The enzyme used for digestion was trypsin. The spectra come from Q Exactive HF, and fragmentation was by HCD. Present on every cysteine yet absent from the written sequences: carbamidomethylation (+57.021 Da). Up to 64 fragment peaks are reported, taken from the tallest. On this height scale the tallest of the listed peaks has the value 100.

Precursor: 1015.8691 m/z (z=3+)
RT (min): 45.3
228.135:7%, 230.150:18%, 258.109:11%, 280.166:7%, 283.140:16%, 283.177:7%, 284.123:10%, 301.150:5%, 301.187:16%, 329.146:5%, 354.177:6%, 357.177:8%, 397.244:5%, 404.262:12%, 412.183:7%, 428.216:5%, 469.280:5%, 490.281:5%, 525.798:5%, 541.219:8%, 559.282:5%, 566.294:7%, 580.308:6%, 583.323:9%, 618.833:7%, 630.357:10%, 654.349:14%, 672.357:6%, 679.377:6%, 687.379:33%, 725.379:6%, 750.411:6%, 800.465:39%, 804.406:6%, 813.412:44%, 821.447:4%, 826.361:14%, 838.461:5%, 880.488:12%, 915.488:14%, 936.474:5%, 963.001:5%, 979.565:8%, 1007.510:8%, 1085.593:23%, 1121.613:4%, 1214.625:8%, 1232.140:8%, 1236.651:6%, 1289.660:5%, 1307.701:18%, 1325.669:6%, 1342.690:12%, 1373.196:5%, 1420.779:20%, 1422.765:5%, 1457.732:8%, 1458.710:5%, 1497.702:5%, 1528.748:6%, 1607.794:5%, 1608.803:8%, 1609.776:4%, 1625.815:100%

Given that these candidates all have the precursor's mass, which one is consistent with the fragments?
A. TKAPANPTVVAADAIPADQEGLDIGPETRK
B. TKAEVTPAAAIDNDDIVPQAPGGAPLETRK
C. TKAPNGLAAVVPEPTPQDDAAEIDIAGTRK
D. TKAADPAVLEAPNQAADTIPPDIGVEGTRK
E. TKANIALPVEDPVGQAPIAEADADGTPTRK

Candidate A.

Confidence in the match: 99%
Fragment ions: 230.150 b2; 258.109 int. QE; 283.140 int. PAN; 283.177 b3-H2O; 284.123 int. PAD; 301.187 b3; 329.146 int. AADA; 354.177 int. APAN; 357.177 int. VAAD; 397.244 int. PTVV; 404.262 y3; 412.183 int. PADQ; 428.216 int. QEGL; 469.280 b5; 490.281 b10^2+; 525.798 b11^2+; 566.294 b6-NH3; 580.308 int. PANPTV; 583.323 b6; 618.833 b13^2+; 630.357 y5; 654.349 b14^2+; 687.379 y6; 750.411 b16-H2O^2+; 800.465 y7; 804.406 y15-H2O^2+; 813.412 y15^2+; 880.488 b9; 915.488 y8; 963.001 y18^2+; 979.565 b10; 1085.593 y10; 1121.613 b12; 1214.625 y11; 1232.140 y24^2+; 1236.651 b13; 1289.660 b14-H2O; 1307.701 b14; 1325.669 y12-NH3; 1342.690 y12; 1373.196 y27^2+; 1420.779 b15; 1457.732 y13; 1528.748 y14; 1607.794 y15-H2O; 1608.803 y15-NH3; 1625.815 y15